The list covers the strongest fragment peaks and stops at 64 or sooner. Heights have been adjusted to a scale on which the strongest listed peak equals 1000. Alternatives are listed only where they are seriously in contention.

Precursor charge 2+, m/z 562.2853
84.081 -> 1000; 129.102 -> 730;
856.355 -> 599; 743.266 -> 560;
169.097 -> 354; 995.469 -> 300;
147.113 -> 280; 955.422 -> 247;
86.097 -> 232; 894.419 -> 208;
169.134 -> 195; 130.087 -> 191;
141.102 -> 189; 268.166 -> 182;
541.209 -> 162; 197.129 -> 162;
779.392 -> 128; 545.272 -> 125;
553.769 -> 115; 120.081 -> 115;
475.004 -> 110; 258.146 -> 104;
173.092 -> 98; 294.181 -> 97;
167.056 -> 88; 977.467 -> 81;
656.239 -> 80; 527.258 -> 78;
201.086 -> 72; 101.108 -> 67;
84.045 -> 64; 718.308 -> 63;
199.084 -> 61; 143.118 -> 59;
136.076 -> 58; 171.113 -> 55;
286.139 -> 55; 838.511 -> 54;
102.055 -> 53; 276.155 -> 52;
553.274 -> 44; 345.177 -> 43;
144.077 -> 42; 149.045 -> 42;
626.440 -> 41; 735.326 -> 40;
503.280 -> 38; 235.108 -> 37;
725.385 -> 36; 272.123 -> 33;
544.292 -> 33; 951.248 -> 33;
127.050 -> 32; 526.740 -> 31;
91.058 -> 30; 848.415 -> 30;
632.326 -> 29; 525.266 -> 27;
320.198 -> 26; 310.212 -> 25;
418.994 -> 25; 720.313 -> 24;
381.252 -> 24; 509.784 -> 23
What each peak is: 147.113 -> y1 | 276.155 -> y2 | 503.280 -> y4 | 632.326 -> y5 | 779.392 -> y6 | 894.419 -> y7 | 995.469 -> y8 | 345.177 -> b3 | 735.326 -> b6 | 848.415 -> b7 | 977.467 -> b8 | 129.102 -> y1-H2O | 130.087 -> y1-NH3 | 258.146 -> y2-H2O | 718.308 -> b6-NH3 | 101.108 -> a1 | 553.274 -> precursor-H2O++ | 553.769 -> precursor-NH3++ | 84.045 -> Imm-E-H2O | 84.081 -> Imm-K-NH3 | 86.097 -> Imm-L/I | 102.055 -> Imm-E | 120.081 -> Imm-F
Leading candidate: KTDFENLEK
Probability: 99%
Elemental formula: C49H78N12O18; Precursor mass error: +0.3 ppm; Bond coverage: 8 of 8; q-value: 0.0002; Observed mass: 1122.556 Da; Residues whose order the peaks leave open: none

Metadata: Organism: Flavobacterium johnsoniae. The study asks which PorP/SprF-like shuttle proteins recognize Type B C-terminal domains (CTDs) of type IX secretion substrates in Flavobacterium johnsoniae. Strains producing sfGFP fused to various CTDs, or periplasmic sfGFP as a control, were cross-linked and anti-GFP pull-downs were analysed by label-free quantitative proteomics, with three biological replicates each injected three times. The sample: strain: CJ1827 (streptomycin-resistant derivative of ATCC 17061); material: cell lysate; medium: Casitone Yeast Extract (CYE); extract: anti-GFP co-immunoprecipitation after DSSO cross-linking. Proteolysis: trypsin. The experiment used Q Exactive Plus as its mass spectrometer. Charge deconvolution was applied to those fragments whose charge was readable.